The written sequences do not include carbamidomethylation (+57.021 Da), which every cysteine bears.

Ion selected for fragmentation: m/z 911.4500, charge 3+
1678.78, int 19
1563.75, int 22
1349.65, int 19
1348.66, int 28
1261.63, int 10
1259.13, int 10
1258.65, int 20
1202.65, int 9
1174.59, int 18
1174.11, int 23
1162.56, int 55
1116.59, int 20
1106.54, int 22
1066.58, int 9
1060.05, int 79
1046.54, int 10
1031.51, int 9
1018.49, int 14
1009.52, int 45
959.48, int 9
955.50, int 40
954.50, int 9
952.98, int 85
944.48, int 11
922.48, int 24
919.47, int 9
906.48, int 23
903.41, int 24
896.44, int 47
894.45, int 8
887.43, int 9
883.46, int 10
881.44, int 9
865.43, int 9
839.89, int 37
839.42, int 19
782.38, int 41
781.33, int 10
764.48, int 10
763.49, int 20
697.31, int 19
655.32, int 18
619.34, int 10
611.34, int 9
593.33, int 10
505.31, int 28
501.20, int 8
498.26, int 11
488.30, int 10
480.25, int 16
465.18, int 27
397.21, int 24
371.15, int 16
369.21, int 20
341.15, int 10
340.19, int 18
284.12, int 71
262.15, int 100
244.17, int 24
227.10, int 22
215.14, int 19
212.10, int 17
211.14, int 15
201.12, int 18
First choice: (carb)-SSPADITILLDGSASVGSHNFDTTKR
Estimated probability: 0.99
Mods: carbamylation on the N-terminus
Chemical formula: C115H186N34O43
Theoretical neutral mass: 2731.3413 Da
Mass error: -4.8 ppm
Bonds covered: 13 of 25
Stretches of unproven order: S1-A4, G12-A14, G17-H19, N20-D22, T23-R26
Peak labels:
505.31 → y4
881.44 → y7
1162.56 → y10
1261.63 → y11
1348.66 → y12
1563.75 → y15
782.38 → y15 2+
1678.78 → y16
839.89 → y16 2+
896.44 → y17 2+
952.98 → y18 2+
1009.52 → y19 2+
1060.05 → y20 2+
1116.59 → y21 2+
1174.11 → y22 2+
501.20 → b5
887.43 → y17-H2O 2+
697.31 → b7-H2O
215.14 → internal IT
284.12 → internal PAD
397.21 → internal PADI
498.26 → internal PADIT
611.34 → internal PADITI

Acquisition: Sample organism: Homo sapiens. Fragmentation: HCD.